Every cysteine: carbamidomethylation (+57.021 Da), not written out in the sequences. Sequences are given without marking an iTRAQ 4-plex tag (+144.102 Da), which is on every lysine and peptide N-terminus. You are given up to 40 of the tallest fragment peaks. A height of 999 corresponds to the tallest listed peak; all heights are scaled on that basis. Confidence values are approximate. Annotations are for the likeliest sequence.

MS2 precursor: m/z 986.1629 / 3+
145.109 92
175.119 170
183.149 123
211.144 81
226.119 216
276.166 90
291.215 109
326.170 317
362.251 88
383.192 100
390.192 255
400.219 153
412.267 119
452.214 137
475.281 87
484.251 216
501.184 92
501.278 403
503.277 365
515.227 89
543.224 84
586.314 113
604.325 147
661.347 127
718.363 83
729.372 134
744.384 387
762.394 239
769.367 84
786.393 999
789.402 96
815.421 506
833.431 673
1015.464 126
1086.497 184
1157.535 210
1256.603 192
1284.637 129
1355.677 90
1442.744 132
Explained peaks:
175.119 → y1 +R
276.166 → y2 +T
501.278 → y4 +PQ
729.372 → y6 +PM
786.393 → y7 +G
1015.464 → y9 +ND
1086.497 → y10 +A
1157.535 → y11 +A
1256.603 → y12 +V
1355.677 → y13 +V
390.192 → b2 +NM
503.277 → b3 +I
604.325 → b4 +T
661.347 → b5 +G
762.394 → b6 +T
833.431 → b7 +A
484.251 → y4-NH3
769.367 → y7-NH3
586.314 → b4-H2O
744.384 → b6-H2O
815.421 → b7-H2O
475.281 → a3
183.149 → int(PL-CO)
211.144 → int(PL)
226.119 → int(PQ)
326.170 → int(PLD)
383.192 → int(PLDG)
543.224 → int(PLDGC)
145.109 → whole tag
Sequences that fit:
  NMITGTAPLDGCILVVAANDGPMPQTR (0.99)
Mods: only the fixed ones; Molecular formula: C122[13C]3H210N35[15N]O40S3; Calculated mass: 2955.4738 Da; Precursor error: -2.3 ppm; Cleavages seen: 16 of 26; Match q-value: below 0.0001

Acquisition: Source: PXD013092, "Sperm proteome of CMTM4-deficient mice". Origin (species): Mus musculus. Sample details: material: sperm; itraq mix: Cmtm4 knockout and wild type. Digestion was done with trypsin. The instrument was Q Exactive.